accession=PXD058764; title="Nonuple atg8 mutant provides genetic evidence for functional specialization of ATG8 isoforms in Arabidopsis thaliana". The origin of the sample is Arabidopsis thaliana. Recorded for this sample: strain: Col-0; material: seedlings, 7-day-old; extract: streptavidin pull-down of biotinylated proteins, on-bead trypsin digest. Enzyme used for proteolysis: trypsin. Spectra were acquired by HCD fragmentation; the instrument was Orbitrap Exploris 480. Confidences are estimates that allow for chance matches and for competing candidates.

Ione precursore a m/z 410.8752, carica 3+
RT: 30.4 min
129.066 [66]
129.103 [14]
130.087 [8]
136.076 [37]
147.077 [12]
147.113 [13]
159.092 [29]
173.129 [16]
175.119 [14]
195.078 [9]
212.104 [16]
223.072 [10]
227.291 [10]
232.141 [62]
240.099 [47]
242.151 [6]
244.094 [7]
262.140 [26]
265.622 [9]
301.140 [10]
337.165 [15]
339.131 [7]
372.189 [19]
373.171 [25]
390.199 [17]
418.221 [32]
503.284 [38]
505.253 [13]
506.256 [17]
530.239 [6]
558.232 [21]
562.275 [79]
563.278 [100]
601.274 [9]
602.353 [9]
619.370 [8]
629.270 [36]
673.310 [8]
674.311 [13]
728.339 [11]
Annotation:
147.113 y1+ +K
262.140 y2+ +D
390.199 y3+ +Q
503.284 y4+ +I
602.353 y5+ +V
558.232 b5+
629.270 b6+ +A
728.339 b7+ +V
129.103 y1-H2O+
130.087 y1-NH3+
372.189 y3-H2O+
373.171 y3-NH3+
530.239 a5+
601.274 a6+
242.151 AAV internal
337.165 HGAA internal
136.076 Imm-Y
Candidates:
- YEHGAAVIQDK (secure, 99%)
Modified residues: none
Chemical formula: C54H83N15O18
Theoretical neutral mass: 1229.6041 Da
Precursor error: -0.2 ppm
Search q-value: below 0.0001
Measured neutral mass: 1229.604 Da
Order not fixed by the main ion series: Y1-A5